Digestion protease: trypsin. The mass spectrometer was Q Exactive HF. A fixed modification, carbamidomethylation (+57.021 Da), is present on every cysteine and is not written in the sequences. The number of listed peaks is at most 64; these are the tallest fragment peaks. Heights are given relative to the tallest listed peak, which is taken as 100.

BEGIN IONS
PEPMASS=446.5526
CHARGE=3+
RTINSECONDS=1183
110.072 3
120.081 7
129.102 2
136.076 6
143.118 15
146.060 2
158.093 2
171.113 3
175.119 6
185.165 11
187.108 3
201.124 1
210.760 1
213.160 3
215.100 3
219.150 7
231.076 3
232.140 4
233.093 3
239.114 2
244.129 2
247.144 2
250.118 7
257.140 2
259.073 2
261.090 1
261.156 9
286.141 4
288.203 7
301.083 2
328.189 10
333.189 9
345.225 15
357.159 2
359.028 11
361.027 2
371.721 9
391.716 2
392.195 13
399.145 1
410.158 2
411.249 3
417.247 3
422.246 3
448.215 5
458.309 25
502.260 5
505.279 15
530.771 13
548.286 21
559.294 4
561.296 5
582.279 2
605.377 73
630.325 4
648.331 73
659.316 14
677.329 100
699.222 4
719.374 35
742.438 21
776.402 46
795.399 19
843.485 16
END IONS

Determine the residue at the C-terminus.
The residue is arginine (R).

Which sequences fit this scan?
  NYGCTHFIIGR - 0.99

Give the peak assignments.
immonium H (110.072); immonium F (120.081); immonium Y (136.076); y1-NH3 (158.093); y1 (175.119); y2 (232.140); a2 (250.118); b2-NH3 (261.090); y3 (345.225); y6²⁺ (371.721); internal-CTH (399.145); y7²⁺ (422.246); y4 (458.309); y8²⁺ (502.260); y9²⁺ (530.771); y5 (605.377); y6 (742.438); y7 (843.485)

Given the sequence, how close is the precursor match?
Theoretical m/z = 446.5522, thus error = +1.0 ppm.

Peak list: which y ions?
y1, y2, y3, y4, y5, y6, y7, y8 and y9.

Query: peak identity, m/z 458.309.
That's y4 at m/z 458.309, in other words the last 4 residues (IIGR), charge 1+.